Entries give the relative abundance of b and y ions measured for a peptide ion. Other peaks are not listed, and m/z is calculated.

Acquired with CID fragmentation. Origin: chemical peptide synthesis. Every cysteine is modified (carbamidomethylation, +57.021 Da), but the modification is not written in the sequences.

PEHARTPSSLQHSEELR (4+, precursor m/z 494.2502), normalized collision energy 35
175.119 = 3 [y1]; 182.584 = 1 [b3^2+]; 197.771 = 1 [b5^3+]; 209.126 = 3 [y3^2+]; 218.103 = 1 [b4^2+]; 227.103 = 13 [b2]; 231.454 = 1 [b6^3+]; 257.465 = 1 [y6^3+]; 288.203 = 6 [y2]; 296.154 = 4 [b5^2+];
300.151 = 3 [y7^3+]; 317.164 = 6 [y5^2+]; 321.826 = 1 [b9^3+]; 346.677 = 4 [b6^2+]; 359.521 = 3 [b10^3+]; 364.162 = 4 [b3]; 366.856 = 4 [y9^3+]; 385.693 = 9 [y6^2+]; 395.204 = 5 [b7^2+]; 395.867 = 2 [y10^3+];
402.207 = 6 [b11^3+]; 417.246 = 19 [y3]; 428.218 = 8 [y11^3+]; 435.199 = 4 [b4]; 438.720 = 9 [b8^2+]; 449.723 = 8 [y7^2+]; 476.904 = 28 [b13^3+]; 482.236 = 43 [b9^2+]; 513.934 = 6 [y13^3+]; 519.918 = 5 [b14^3+];
537.613 = 12 [y14^3+]; 538.778 = 11 [b10^2+]; 546.288 = 11 [y4]; 549.781 = 3 [y9^2+]; 562.933 = 8 [b15^3+]; 583.299 = 100 [y15^3+]; 591.300 = 6 [b5]; 593.297 = 5 [y10^2+]; 602.807 = 20 [b11^2+]; 626.314 = 32 [y16^3+];
633.320 = 29 [y5]; 641.823 = 9 [y11^2+]; 671.337 = 8 [b12^2+]; 692.347 = 12 [y12^2+]; 692.347 = 12 [b6]; 770.379 = 3 [y6]; 770.397 = 3 [y13^2+]; 779.374 = 1 [b14^2+]; 789.400 = 1 [b7]; 843.895 = 2 [b15^2+];
874.445 = 1 [y15^2+]; 898.438 = 1 [y7]; 900.437 = 1 [b16^2+]; 963.464 = 1 [b9]; 1011.522 = 1 [y8]; 1076.548 = 1 [b10]; 1098.554 = 1 [y9]; 1204.607 = 1 [b11]

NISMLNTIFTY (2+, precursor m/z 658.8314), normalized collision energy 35
228.134 = 17 [b2]; 283.129 = 40 [y2]; 315.166 = 6 [b3]; 430.197 = 91 [y3]; 446.207 = 8 [b4]; 543.281 = 28 [y4]; 559.291 = 76 [b5]; 644.329 = 64 [y5]; 673.334 = 31 [b6]; 758.372 = 71 [y6];
774.381 = 17 [b7]; 871.456 = 31 [y7]; 887.466 = 100 [b8]; 1002.496 = 5 [y8]; 1034.534 = 59 [b9]; 1089.529 = 16 [y9]; 1135.582 = 46 [b10]; 1202.613 = 1 [y10]

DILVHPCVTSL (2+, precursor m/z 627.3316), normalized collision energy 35
219.134 = 31 [y2]; 229.118 = 22 [b2]; 320.182 = 27 [y3]; 338.195 = 1 [b6^2+]; 342.202 = 29 [b3]; 407.200 = 2 [y7^2+]; 418.210 = 2 [b7^2+]; 419.250 = 4 [y4]; 441.271 = 35 [b4]; 456.734 = 13 [y8^2+];
467.744 = 6 [b8^2+]; 513.276 = 41 [y9^2+]; 518.268 = 21 [b9^2+]; 561.784 = 83 [b10^2+]; 569.818 = 20 [y10^2+]; 578.330 = 33 [b5]; 579.281 = 12 [y5]; 675.382 = 1 [b6]; 676.333 = 30 [y6]; 813.392 = 69 [y7];
835.413 = 9 [b7]; 912.461 = 31 [y8]; 934.482 = 100 [b8]; 1025.545 = 51 [y9]; 1035.529 = 95 [b9]; 1122.561 = 28 [b10]

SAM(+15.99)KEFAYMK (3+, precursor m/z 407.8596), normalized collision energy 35
147.113 = 9 [y1]; 159.076 = 18 [b2]; 217.607 = 1 [b4^2+]; 221.112 = 3 [y3^2+]; 256.630 = 2 [y4^2+]; 278.153 = 7 [y2]; 282.128 = 7 [b5^2+]; 306.112 = 2 [b3]; 330.165 = 6 [y5^2+]; 355.663 = 9 [b6^2+];
391.181 = 15 [b7^2+]; 394.686 = 3 [y6^2+]; 434.207 = 3 [b4]; 441.217 = 28 [y3]; 458.733 = 13 [y7^2+]; 472.713 = 3 [b8^2+]; 512.254 = 27 [y4]; 532.251 = 100 [y8^2+]; 538.233 = 5 [b9^2+]; 563.249 = 5 [b5];
567.770 = 16 [y9^2+]; 659.322 = 8 [y5]; 710.318 = 4 [b6]; 781.355 = 2 [b7]; 788.365 = 1 [y6]; 916.460 = 1 [y7]; 944.418 = 1 [b8]

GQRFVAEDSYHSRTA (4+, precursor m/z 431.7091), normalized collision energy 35
171.598 = 1 [b3^2+]; 174.106 = 1 [y3^2+]; 186.087 = 1 [b2]; 191.103 = 1 [y2]; 191.103 = 1 [y5^3+]; 245.132 = 1 [b4^2+]; 245.458 = 1 [y6^3+]; 286.151 = 9 [y5^2+]; 294.666 = 22 [b5^2+]; 312.811 = 1 [y8^3+];
330.185 = 5 [b6^2+]; 342.188 = 3 [b3]; 347.204 = 1 [y3]; 355.825 = 2 [y9^3+]; 367.683 = 1 [y6^2+]; 379.504 = 32 [y10^3+]; 394.706 = 2 [b7^2+]; 411.199 = 4 [y7^2+]; 412.527 = 4 [y11^3+]; 434.236 = 1 [y4];
452.220 = 1 [b8^2+]; 459.878 = 1 [b12^3+]; 461.549 = 2 [y12^3+]; 468.712 = 23 [y8^2+]; 489.257 = 4 [b4]; 495.736 = 1 [b9^2+]; 513.583 = 30 [y13^3+]; 533.233 = 36 [y9^2+]; 556.269 = 1 [y14^3+]; 568.752 = 100 [y10^2+];
571.295 = 2 [y5]; 577.267 = 1 [b10^2+]; 588.325 = 9 [b5]; 618.286 = 9 [y11^2+]; 645.797 = 1 [b11^2+]; 659.362 = 2 [b6]; 689.313 = 1 [b12^2+]; 691.820 = 1 [y12^2+]; 734.358 = 1 [y6]; 767.363 = 1 [b13^2+];
788.405 = 1 [b7]; 821.390 = 1 [y7]; 936.417 = 1 [y8]

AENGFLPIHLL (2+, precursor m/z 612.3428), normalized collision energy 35
201.087 = 3 [b2]; 245.186 = 1 [y2]; 315.130 = 2 [b3]; 353.237 = 1 [y6^2+]; 372.151 = 2 [b4]; 382.245 = 7 [y3]; 426.771 = 1 [y7^2+]; 455.281 = 1 [y8^2+]; 490.253 = 1 [b9^2+]; 495.329 = 1 [y4];
512.303 = 7 [y9^2+]; 519.220 = 9 [b5]; 546.795 = 5 [b10^2+]; 576.824 = 1 [y10^2+]; 592.382 = 100 [y5]; 632.304 = 19 [b6]; 705.466 = 35 [y6]; 729.357 = 1 [b7]; 842.441 = 4 [b8]; 852.534 = 7 [y7];
909.556 = 7 [y8]; 979.500 = 2 [b9]; 1023.599 = 7 [y9]; 1092.584 = 1 [b10]; 1152.641 = 1 [y10]

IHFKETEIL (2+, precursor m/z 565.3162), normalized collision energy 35
245.186 = 7 [y2]; 251.150 = 23 [b2]; 328.182 = 1 [b5^2+]; 374.229 = 1 [y3]; 378.706 = 2 [b6^2+]; 398.219 = 9 [b3]; 440.245 = 1 [y7^2+]; 443.227 = 13 [b7^2+]; 475.276 = 1 [y4]; 499.769 = 100 [b8^2+];
508.774 = 60 [y8^2+]; 526.314 = 2 [b4]; 604.319 = 1 [y5]; 655.356 = 2 [b5]; 732.414 = 5 [y6]; 756.404 = 3 [b6]; 879.482 = 42 [y7]; 885.446 = 18 [b7]; 998.531 = 7 [b8]; 1016.541 = 2 [y8]